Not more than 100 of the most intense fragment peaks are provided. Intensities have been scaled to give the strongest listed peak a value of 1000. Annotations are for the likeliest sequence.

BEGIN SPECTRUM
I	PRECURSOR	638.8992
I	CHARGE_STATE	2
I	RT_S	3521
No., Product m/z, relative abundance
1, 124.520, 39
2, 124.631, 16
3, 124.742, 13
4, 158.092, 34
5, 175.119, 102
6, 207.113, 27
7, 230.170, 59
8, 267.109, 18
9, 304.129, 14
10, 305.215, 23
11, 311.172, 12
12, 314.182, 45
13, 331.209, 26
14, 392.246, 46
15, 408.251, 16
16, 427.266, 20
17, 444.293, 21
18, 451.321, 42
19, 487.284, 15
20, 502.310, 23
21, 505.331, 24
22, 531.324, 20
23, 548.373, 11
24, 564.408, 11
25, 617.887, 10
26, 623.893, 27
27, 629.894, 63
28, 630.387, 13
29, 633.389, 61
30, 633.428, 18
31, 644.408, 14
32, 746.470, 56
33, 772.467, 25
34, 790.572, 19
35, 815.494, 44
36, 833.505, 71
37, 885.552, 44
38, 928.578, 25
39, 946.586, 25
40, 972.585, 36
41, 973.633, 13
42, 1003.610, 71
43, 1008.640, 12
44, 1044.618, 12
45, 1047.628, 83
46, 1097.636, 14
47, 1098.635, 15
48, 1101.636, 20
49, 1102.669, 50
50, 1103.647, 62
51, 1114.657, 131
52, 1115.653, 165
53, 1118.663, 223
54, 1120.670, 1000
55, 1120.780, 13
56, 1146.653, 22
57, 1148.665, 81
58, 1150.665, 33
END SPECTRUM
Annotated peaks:
175.12,y1
1003.61,b7
833.51,b5
629.89,p-H2O++
633.39,b3
746.47,b4
1102.67,b8
392.25,b1
314.18,y3-NH3
815.49,b5-H2O
885.55,y8
158.09,y1-NH3
331.21,y3
946.59,b6
928.58,b6-H2O
772.47,y7
505.33,b2
305.22,intact tag
444.29,y4
531.32,y5
427.27,y4-NH3
644.41,y6
630.39,p-NH3++
Likeliest peptide: (tmtpro)-SLQLSIGVR
Conf.: 0.99
Modified residues: a TMTpro tag on the N-terminus
Theoretical neutral mass: 1275.7835 Da
Precursor error: +0.3 ppm
Explained intensity: 28%
Cleavages seen: 8 of 8
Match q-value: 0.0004
Neutral mass: 1275.784 Da
Cleavage: one end was not made by the enzyme
Residues the ladder does not order: none

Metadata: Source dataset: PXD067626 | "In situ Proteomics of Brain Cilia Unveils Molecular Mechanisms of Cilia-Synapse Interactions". Biological source: Mus musculus. Recorded for this sample: extract: streptavidin-enriched biotinylated proteins; fraction: fraction 10. Enzyme used for proteolysis: trypsin. Fragmentation = HCD.